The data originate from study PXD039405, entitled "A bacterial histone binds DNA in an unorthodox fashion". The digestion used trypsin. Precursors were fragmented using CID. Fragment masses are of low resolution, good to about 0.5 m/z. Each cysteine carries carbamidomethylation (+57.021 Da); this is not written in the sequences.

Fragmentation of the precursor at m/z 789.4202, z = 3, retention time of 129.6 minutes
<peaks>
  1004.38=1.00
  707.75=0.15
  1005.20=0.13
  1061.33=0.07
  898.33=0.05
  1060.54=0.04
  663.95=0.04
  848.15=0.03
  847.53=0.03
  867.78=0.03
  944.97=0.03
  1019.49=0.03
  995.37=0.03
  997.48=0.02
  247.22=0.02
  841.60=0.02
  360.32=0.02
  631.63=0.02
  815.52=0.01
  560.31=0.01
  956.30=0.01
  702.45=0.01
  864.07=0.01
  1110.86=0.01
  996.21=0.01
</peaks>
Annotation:
1004.38 y17++
707.75 y18+++
898.33 y15++
847.53 y14++
247.22 b2
560.31 y5
First choice: VFIPDTPYKPFSEVWAQLTK
Confidence in the match: 90%
Could also be: -
Calculated monoisotopic mass: 2365.2358 Da | Mass error: +1.2 ppm | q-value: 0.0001 | Species: Bdellovibrio bacteriovorus